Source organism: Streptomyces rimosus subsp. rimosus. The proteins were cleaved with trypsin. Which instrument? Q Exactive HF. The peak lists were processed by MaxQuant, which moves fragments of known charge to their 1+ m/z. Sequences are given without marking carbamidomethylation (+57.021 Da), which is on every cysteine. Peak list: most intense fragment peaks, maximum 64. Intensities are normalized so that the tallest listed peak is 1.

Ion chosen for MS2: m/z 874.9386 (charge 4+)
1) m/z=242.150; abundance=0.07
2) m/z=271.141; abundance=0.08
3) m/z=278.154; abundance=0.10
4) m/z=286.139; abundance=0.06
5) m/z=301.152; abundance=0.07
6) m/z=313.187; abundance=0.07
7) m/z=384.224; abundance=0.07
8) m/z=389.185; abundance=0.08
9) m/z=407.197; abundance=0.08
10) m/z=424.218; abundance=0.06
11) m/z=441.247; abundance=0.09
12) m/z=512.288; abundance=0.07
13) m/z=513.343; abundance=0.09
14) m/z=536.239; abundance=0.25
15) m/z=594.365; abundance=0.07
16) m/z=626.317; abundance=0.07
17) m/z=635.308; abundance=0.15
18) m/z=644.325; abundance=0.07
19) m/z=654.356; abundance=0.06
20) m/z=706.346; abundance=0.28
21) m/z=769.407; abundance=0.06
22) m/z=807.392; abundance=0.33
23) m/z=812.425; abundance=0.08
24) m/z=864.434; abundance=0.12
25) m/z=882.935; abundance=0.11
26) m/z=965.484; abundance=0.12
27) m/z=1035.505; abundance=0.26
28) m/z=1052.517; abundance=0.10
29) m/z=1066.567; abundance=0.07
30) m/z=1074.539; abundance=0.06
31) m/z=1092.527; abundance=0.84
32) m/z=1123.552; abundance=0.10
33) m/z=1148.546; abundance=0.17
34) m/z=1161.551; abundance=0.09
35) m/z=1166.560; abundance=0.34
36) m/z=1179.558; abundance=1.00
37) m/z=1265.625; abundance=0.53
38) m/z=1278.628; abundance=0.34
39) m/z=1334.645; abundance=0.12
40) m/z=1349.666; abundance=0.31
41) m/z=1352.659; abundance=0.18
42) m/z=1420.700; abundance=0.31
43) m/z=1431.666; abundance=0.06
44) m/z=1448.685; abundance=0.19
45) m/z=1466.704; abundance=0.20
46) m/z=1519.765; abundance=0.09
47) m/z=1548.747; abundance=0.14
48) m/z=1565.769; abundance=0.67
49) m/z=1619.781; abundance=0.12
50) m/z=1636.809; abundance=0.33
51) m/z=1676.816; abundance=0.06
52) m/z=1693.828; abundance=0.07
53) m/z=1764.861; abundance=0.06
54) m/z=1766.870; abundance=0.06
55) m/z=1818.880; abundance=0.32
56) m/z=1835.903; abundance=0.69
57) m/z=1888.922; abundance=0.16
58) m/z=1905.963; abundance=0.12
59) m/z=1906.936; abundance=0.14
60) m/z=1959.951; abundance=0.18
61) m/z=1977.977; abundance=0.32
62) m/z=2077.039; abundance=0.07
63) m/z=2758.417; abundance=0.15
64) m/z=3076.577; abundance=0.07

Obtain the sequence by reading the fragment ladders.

Charge 4+ and m/z 874.9386 put the neutral mass of the precursor at 3495.725 Da.

From the C-terminus, the y series, with water plus one proton (19.018) as its origin:
y2 278.154: +259.136 = a gap consistent with K + M
y3 407.197: +129.043 = E
y4 536.239: +129.042 = E
y5 635.308: +99.069 = V
y6 706.346: +71.038 = A
y7 807.392: +101.046 = T
y9 1035.505: +228.113 = a gap consistent with D + L/I, or E + V, or M + P
y10 1092.527: +57.022 = G
y11 1179.558: +87.031 = S
y12 1278.628: +99.070 = V
y13 1349.666: +71.038 = A
y14 1420.700: +71.034 = A
y15 1519.765: +99.065 = V
How far from the last y ion to MH+? 1976.97 = unidentified residues

b series, reading in from the N-terminus, initial value a proton (1.007):
b 441.247: +440.240 = unidentified residues
b 864.434: +423.187 = unidentified residues
b 965.484: +101.050 = T
b 1052.517: +87.033 = S
b 1166.560: +114.043 = N
b 1265.625: +99.065 = V
b 1352.659: +87.034 = S
b 1466.704: +114.045 = N
b 1565.769: +99.065 = V
b 1636.809: +71.040 = A
b 1764.861: +128.052 = Q
b 1835.903: +71.042 = A
b 1906.936: +71.033 = A
b 1977.977: +71.041 = A
b 2077.039: +99.062 = V

What the steps support is [gap 440.240][gap 423.187]TSNVSNVAQAAAVAAVSG[gap 228.113]TAVEE[gap 259.136]; they leave the rest open.

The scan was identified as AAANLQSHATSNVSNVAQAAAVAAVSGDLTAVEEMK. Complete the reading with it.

- AAANL: calculated 440.238, observed 440.240
- QSHA: calculated 423.187, observed 423.187
- DL: calculated 228.111, observed 228.113
- MK: calculated 259.135, observed 259.136
Calculated mass 3495.726 Da; observed 3495.725 Da.

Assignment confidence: 99%
Matched peaks: 278.154 = y(2) | 407.197 = y(3) | 536.239 = y(4) | 635.308 = y(5) | 706.346 = y(6) | 807.392 = y(7) | 1035.505 = y(9) | 1092.527 = y(10) | 1179.558 = y(11) | 1278.628 = y(12) | 1349.666 = y(13) | 1420.700 = y(14) | 1519.765 = y(15) | 441.247 = b(5) | 864.434 = b(9) | 965.484 = b(10) | 1052.517 = b(11) | 1166.560 = b(12) | 1265.625 = b(13) | 1352.659 = b(14) | 1466.704 = b(15) | 1565.769 = b(16) | 1636.809 = b(17) | 1764.861 = b(18) | 882.935 = b(18)(2+) | 1835.903 = b(19) | 1906.936 = b(20) | 1977.977 = b(21) | 2077.039 = b(22) | 1074.539 = b(23)(2+) | 389.185 = y(3)-H2O | 1161.551 = y(11)-H2O | 424.218 = b(5)-NH3 | 1148.546 = b(12)-H2O | 1334.645 = b(14)-H2O | 1448.685 = b(15)-H2O | 1548.747 = b(16)-NH3 | 1619.781 = b(17)-NH3 | 1818.880 = b(19)-NH3 | 1888.922 = b(20)-H2O | 1959.951 = b(21)-H2O | 242.150 = internal LQ | 271.141 = internal AQA | 286.139 = internal GDL | 301.152 = internal SNV | 313.187 = internal AAAV